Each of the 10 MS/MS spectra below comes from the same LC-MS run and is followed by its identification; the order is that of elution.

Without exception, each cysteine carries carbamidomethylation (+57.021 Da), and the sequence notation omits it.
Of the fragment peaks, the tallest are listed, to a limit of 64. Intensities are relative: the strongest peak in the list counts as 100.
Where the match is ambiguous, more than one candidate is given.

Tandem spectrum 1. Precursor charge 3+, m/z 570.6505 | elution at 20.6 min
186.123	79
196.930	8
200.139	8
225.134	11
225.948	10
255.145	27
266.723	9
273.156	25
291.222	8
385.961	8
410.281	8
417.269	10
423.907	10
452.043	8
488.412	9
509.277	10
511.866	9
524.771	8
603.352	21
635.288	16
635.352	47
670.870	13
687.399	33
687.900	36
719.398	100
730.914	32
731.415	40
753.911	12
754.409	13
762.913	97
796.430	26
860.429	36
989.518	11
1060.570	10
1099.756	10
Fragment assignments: 719.398 (y13 2+); 762.913 (y14 2+); 186.123 (b2); 635.352 (y11 2+); 731.415 (y14-CH4SO 2+ 13C); 860.429 (y7); 687.900 (y13-CH4SO 2+ 13C); 687.399 (y13-CH4SO 2+); 730.914 (y14-CH4SO 2+); 255.145 (b3-H2O); 796.430 (y7-CH4SO); 273.156 (b3); 603.352 (y11-CH4SO 2+); 754.409 (y14-H2O 2+ 13C); 670.870 (y12 2+); 753.911 (y14-H2O 2+); 200.139 (int AK)
ID: GKSPAPIAKPKPESM(ox)R, probability 90%
Elemental formula: C74H128N22O22S
Calculated mass: 1708.9294 Da
Taxon: Chaetomium thermophilum

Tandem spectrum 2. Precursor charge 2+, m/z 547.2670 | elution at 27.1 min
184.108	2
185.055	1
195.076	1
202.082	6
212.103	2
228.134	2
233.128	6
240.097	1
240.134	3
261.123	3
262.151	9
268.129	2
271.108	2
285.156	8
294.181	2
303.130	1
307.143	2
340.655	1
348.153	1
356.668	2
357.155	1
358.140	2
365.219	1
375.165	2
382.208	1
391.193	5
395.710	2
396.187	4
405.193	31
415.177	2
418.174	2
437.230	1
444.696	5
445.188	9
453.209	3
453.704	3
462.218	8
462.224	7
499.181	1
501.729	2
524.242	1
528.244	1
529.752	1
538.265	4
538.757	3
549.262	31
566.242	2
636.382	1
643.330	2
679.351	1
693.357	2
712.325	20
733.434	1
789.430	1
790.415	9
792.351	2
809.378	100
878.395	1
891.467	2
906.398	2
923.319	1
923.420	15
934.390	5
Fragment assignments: 809.378 (y7); 549.262 (y5); 405.193 (y7 2+); 712.325 (y6); 923.420 (y8); 262.151 (y2); 285.156 (b3); 462.218 (y8 2+); 233.128 (int PY-CO); 391.193 (y3); 538.265 (p-H2O 2+); 396.187 (y7-H2O 2+); 453.209 (y8-H2O 2+); 538.757 (p-NH3 2+); 261.123 (int PY); 453.704 (y8-NH3 2+); 375.165 (int NPY); 268.129 (b3-NH3); 228.134 (int LN); 906.398 (y8-NH3); 792.351 (y7-NH3); 212.103 (int NP); 184.108 (int NP-CO); 356.668 (y6 2+); 528.244 (b5-NH3); 348.153 (y6-NH3 2+); 382.208 (b4)
ID: GLNPYSAESR, probability 99%
Elemental formula: C46H72N14O17
Calculated mass: 1092.5200 Da
Taxon: Chaetomium thermophilum

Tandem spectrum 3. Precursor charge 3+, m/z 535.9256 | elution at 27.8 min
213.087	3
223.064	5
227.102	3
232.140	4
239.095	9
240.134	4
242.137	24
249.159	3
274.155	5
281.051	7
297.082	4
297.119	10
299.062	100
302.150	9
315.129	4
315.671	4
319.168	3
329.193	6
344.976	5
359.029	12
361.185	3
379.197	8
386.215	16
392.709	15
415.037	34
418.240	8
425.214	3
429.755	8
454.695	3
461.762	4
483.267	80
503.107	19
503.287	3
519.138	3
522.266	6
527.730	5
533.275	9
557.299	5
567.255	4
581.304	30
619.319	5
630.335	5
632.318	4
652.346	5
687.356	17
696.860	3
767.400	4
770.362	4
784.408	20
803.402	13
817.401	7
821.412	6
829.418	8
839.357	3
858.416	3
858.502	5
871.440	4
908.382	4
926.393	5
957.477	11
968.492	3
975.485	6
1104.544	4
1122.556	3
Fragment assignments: 581.304 (y5); 418.240 (y4); 926.393 (b10); 232.140 (y2); 567.255 (b6); 908.382 (b10-H2O); 767.400 (y7); 839.357 (b9); 454.695 (b10-H2O 2+)
ID: DGSHAVGTNSVYSVGR, probability 90%
Elemental formula: C66H104N22O25
Calculated mass: 1604.7543 Da
Taxon: Chaetomium thermophilum
Likely also present: EGQKPPPSPGFPGPGR [z=3] - 315.129 (b3); 329.193 (y3); 386.215 (y4); 483.267 (y5); 630.335 (y6); 687.356 (y7); 784.408 (y8); 821.412 (b8); 871.440 (y9); 968.492 (y10); 975.485 (b10); 1122.556 (b11)

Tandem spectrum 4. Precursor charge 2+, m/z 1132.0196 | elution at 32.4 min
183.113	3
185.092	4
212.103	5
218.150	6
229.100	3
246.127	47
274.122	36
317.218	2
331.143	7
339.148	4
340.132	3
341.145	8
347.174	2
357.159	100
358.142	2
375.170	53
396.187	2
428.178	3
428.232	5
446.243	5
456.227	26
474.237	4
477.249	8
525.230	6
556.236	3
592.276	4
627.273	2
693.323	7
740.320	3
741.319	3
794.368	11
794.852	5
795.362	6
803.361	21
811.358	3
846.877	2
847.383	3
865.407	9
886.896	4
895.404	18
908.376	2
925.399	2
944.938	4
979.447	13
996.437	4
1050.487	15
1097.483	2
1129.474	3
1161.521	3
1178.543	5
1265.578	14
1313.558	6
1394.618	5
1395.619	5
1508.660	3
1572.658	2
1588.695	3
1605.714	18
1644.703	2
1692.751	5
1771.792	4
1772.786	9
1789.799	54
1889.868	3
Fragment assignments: 357.159 (b3-H2O); 1789.799 (y17); 375.170 (b3); 246.127 (a2); 274.122 (b2); 456.227 (b4-H2O); 803.361 (y15 2+); 895.404 (y17 2+); 1605.714 (y15); 1050.487 (y10); 1265.578 (y12); 979.447 (y9); 794.368 (y7); 865.407 (y8); 1772.786 (y17-NH3); 477.249 (y4); 341.145 (int PNE); 331.143 (int CVA); 693.323 (y6); 218.150 (y2); 525.230 (int PSPNE); 1692.751 (y16); 1178.543 (y11); 446.243 (a4); 1395.619 (y13 13C); 1394.618 (y13); 794.852 (y15-NH3 2+); 212.103 (int PN); 1771.792 (y17-H2O); 185.092 (int PS); 592.276 (y5); 944.938 (y18 2+); 474.237 (b4); 886.896 (y17-NH3 2+); 428.178 (int SPNE); 1508.660 (y14); 1161.521 (y11-NH3); 847.383 (y16 2+ 13C); 1588.695 (y15-NH3); 556.236 (int PNESQ); 317.218 (y3); 846.877 (y16 2+); 396.187 (int PSPN); 347.174 (a3); 627.273 (int PNESQA)
ID: CITVPSPNESQANATTDCVAK, probability 99%
Elemental formula: C91H151N27O36S2
Calculated mass: 2262.0256 Da
Taxon: Chaetomium thermophilum

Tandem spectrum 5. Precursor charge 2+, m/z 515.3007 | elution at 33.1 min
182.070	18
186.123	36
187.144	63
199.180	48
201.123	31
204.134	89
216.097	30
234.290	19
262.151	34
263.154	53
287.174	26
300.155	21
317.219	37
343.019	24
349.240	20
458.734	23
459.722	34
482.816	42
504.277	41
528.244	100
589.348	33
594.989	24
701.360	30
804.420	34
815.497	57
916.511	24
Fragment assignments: 204.134 (y2); 504.277 (y6); 186.123 (y2-H2O); 916.511 (y10); 300.155 (b3)
ID: LGELIGATAGK, probability 90%
Elemental formula: C45H80N12O15
Calculated mass: 1028.5866 Da
Taxon: Chaetomium thermophilum

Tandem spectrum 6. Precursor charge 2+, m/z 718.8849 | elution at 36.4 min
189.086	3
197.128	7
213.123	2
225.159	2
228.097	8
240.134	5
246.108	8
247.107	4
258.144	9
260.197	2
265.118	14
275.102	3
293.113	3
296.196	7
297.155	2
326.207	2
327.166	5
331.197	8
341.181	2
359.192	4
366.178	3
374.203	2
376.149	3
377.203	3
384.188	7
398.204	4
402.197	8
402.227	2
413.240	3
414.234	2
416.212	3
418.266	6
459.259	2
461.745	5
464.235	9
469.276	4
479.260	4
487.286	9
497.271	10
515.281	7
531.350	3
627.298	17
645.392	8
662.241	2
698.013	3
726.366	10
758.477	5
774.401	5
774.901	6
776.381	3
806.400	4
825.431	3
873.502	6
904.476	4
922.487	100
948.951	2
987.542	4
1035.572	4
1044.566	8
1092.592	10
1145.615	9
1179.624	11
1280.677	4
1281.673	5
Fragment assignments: 922.487 (y8); 627.298 (y5); 1179.624 (y11); 1092.592 (y10); 726.366 (y6); 497.271 (b6-H2O); 487.286 (a6); 464.235 (y4); 258.144 (b3); 246.108 (int TSG); 402.197 (b5); 228.097 (int TSG-H2O); 384.188 (b5-H2O); 296.196 (int PVV); 515.281 (b6); 197.128 (int PV); 1281.673 (y12 13C); 461.745 (y8 2+); 240.134 (b3-H2O); 327.166 (b4-H2O); 1035.572 (y9); 904.476 (y8-H2O); 1280.677 (y12); 359.192 (y3-H2O); 189.086 (int TS); 825.431 (y7); 377.203 (y3); 374.203 (a5); 459.259 (int PVVY)
ID: GVTSGIPVVYSTEK, probability 99%
Elemental formula: C64H105N15O22
Calculated mass: 1435.7559 Da
Taxon: Chaetomium thermophilum

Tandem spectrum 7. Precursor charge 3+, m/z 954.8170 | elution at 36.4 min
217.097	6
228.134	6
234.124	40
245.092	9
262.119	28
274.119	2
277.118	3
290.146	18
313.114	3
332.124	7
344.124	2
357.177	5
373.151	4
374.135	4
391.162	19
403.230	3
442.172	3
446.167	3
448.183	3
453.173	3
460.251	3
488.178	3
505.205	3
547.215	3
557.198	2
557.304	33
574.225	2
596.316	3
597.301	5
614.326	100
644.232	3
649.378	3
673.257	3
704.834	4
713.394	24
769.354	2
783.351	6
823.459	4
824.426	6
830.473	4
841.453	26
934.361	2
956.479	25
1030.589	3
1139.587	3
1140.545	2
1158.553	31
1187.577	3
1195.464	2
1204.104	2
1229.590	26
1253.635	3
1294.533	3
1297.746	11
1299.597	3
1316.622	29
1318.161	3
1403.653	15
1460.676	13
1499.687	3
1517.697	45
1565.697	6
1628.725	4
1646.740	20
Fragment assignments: 1297.746 (y14); 1565.697 (b12); 783.351 (b12 2+); 228.134 (b2); 357.177 (b3); 830.473 (y9); 1318.161 (y24 2+); 649.378 (y14 2+); 1253.635 (y23 2+); 1187.577 (b21 2+); 1299.597 (b10); 1139.587 (y21 2+); 1030.589 (y11); 1204.104 (y22 2+)
ID: VQEVEWEERNHEPGLTVQAAALASAK, probability 90%
Elemental formula: C124H196N36O42
Calculated mass: 2861.4308 Da
Taxon: Chaetomium thermophilum

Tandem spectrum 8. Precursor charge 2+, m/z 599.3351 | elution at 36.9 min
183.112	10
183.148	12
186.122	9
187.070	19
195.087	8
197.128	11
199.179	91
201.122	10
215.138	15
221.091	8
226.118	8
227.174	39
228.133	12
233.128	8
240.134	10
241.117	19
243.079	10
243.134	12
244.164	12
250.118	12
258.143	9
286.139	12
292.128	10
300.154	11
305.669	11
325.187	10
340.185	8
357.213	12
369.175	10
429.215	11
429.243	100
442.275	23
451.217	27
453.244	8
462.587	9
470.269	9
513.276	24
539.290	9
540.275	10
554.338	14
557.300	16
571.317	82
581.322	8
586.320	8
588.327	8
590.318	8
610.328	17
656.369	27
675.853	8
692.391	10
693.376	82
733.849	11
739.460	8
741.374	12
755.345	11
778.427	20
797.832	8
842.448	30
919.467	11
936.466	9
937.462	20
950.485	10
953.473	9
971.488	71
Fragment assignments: 429.243 (y4); 199.179 (a2); 971.488 (y8); 227.174 (b2); 842.448 (y7); 656.369 (y6); 557.300 (y5); 540.275 (y5-NH3); 325.187 (int VQP); 953.473 (y8-H2O); 258.143 (y2-NH3)
ID: LIEWVQPGQK, probability 99%
Elemental formula: C56H88N14O15
Calculated mass: 1196.6554 Da
Taxon: Chaetomium thermophilum

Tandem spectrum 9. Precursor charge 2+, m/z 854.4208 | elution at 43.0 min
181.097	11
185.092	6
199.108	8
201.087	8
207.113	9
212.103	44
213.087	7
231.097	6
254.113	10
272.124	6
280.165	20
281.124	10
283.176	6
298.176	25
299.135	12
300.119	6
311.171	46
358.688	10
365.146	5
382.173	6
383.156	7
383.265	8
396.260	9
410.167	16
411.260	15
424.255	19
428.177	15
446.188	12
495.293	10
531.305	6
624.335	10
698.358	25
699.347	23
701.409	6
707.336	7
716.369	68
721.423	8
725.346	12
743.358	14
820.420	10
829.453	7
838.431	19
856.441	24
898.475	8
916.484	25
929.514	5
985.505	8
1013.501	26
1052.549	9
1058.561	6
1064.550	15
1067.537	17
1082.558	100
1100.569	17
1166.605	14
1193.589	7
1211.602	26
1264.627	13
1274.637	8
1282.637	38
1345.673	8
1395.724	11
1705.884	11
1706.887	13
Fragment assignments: 207.113 (a2); 1274.637 (y11); 1345.673 (y12); 531.305 (y4); 701.409 (y6); 1058.561 (y9); 929.514 (y8)
ID: SFQASEEEVAVGIWR, probability 90%
Elemental formula: C76H114N20O25
Calculated mass: 1706.8264 Da
Taxon: Chaetomium thermophilum

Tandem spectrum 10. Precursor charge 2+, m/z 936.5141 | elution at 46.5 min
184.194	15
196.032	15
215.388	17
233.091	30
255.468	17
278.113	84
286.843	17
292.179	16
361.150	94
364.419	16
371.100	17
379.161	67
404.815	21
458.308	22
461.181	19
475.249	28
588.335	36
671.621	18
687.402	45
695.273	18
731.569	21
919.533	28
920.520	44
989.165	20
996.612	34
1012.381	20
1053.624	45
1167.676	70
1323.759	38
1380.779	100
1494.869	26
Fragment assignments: 1380.779 (y14); 361.150 (b3-H2O); 278.113 (b2); 1167.676 (y11); 379.161 (b3); 687.402 (y6); 1053.624 (y10); 1323.759 (y13); 588.335 (y5); 996.612 (y9); 475.249 (y4)
ID: YNTIGGVNGPLVVLDNVK, probability 99%
Elemental formula: C84H138N22O26
Calculated mass: 1871.0153 Da
Taxon: Chaetomium thermophilum

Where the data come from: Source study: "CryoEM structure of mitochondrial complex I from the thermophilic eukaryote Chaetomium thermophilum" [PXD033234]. The sample material stems from Thermochaetoides thermophila. Conditions of this sample: material: purified mitochondrial complex I. Proteolysis: trypsin. The fragmentation method was HCD, and the measurements were made on Orbitrap Fusion Lumos.